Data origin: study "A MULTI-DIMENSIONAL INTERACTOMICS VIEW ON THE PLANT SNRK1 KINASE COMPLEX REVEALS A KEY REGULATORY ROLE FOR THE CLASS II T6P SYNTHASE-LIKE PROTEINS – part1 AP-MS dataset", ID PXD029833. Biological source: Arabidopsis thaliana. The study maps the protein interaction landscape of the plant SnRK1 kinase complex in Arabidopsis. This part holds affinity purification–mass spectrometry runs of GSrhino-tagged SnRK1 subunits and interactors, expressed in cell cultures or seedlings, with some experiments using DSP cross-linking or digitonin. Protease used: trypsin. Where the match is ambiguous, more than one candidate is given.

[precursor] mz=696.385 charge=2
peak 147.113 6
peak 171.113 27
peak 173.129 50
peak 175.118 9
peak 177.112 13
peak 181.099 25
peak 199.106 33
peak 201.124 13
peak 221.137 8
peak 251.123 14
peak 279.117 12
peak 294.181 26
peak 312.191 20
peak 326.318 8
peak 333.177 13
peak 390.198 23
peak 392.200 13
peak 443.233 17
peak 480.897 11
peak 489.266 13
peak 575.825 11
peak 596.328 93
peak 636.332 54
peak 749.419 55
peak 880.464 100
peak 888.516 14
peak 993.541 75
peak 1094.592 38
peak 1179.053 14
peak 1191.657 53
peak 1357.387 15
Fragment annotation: y8 880.464; y11 2+ 596.328; y9 993.541; y7 749.419; y6 636.332; y11 1191.657; a2 173.129; y10 1094.592; internal-PT 199.106; internal-PT-CO 171.113; internal-IPT-H2O 294.181; internal-PT-H2O 181.099; y4 390.198; internal-IPT 312.191; internal-PTIM 443.233; y5 489.266; b2 201.124; internal-MIF 392.200; y3 333.177; y1 147.113
Hits:
- SIPTIMIFVGGEK (0.99)
Modifications: none
Monoisotopic mass: 1390.7530 Da
Bond coverage: 10 of 12
Measured neutral mass: 1390.755 Da